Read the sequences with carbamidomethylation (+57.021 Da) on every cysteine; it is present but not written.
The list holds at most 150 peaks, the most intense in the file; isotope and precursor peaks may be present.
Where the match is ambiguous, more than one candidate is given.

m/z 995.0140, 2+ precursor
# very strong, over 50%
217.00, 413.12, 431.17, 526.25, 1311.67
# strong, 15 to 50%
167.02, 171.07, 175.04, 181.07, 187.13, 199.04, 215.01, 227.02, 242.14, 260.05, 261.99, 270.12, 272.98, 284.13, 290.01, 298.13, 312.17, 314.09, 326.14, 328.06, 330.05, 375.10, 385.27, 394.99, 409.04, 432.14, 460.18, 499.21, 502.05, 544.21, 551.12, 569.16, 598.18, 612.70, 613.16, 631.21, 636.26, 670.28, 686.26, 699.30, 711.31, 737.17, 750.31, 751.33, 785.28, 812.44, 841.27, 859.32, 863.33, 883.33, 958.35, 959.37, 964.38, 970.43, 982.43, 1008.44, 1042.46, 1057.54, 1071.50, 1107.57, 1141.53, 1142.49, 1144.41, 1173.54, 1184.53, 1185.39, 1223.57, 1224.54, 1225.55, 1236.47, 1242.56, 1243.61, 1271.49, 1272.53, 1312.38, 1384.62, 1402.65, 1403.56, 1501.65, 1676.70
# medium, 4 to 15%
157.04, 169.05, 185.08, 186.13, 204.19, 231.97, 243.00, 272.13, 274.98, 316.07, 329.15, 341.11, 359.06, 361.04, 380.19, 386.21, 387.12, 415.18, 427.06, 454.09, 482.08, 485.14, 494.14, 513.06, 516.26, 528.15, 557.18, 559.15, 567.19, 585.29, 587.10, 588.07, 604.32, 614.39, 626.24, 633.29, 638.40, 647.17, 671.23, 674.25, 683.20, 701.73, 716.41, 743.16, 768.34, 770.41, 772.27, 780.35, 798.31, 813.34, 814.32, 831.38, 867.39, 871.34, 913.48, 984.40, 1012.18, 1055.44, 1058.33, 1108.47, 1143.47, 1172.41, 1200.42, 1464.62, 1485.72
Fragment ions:
  157.04 y2-H2O
  175.04 y2
  199.04 b2-H2O
  217.00 b2
  290.01 y3
  312.17 b3-H2O
  330.05 b3
  413.12 b4-H2O
  431.17 b4
  432.14 b4 isotope
  516.26 a5
  526.25 b5-H2O
  544.21 b5
  613.16 b6-H2O
  631.21 b6
  670.28 b7-H2O
  798.31 b8-H2O
  913.48 b9
  1042.46 b10
  1141.53 b11
  1142.49 b11 isotope
  1173.54 y11
  1224.54 b12-H2O
  1242.56 b12
  1243.61 b12 isotope
  1384.62 b13-H2O
  1402.65 b13
  1403.56 b13 isotope
  1501.65 b14
Candidate: DTLTISGKPEVTCVVVDVG (prob. 99%)
Error: -0.1 ppm
Matched intensity: 29%

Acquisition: Digestion: trypsin. Which fragmentation method? HCD. Fragment tolerance: 0.5 m/z.